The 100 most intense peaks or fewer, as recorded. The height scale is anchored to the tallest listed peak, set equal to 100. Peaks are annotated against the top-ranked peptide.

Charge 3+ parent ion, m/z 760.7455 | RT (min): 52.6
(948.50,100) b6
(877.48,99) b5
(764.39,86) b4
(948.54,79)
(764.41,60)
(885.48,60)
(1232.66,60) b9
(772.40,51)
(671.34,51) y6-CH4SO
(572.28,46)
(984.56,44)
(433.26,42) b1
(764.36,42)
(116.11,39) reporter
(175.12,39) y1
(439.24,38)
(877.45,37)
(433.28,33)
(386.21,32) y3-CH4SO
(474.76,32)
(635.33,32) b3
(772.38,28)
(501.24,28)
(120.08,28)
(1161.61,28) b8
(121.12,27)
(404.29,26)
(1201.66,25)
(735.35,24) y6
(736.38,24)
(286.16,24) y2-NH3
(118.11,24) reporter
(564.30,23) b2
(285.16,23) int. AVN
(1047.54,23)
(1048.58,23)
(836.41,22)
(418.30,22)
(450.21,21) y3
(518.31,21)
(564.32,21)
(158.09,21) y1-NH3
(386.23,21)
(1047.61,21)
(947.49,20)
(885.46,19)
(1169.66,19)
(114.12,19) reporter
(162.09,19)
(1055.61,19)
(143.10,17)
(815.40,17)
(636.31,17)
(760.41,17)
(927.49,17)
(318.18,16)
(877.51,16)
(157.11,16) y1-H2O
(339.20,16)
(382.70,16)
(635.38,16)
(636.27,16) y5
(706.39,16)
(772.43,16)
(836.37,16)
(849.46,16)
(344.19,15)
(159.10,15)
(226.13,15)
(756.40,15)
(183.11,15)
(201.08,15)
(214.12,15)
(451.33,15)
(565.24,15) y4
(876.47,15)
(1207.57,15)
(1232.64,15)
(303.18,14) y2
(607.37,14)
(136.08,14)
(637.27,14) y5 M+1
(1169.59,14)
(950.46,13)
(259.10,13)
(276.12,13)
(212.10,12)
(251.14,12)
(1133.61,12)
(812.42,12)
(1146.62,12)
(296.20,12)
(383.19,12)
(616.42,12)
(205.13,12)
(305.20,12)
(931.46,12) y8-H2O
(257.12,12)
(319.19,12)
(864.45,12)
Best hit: (+304.21)-QMAEIAVNAVLTVADM(+15.99)QR
Estimated confidence: high, 99%
Formula: C89[13C]7H166N27[15N]O31S2
Backbone bonds with an ion: 14 of 17
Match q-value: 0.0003

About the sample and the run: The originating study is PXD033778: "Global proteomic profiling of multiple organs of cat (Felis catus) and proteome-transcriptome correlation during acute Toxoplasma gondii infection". Origin (species): Felis catus. Experimental condition: time: 7 days post-infection. The proteins underwent trypsin digestion. Recorded on TripleTOF 5600.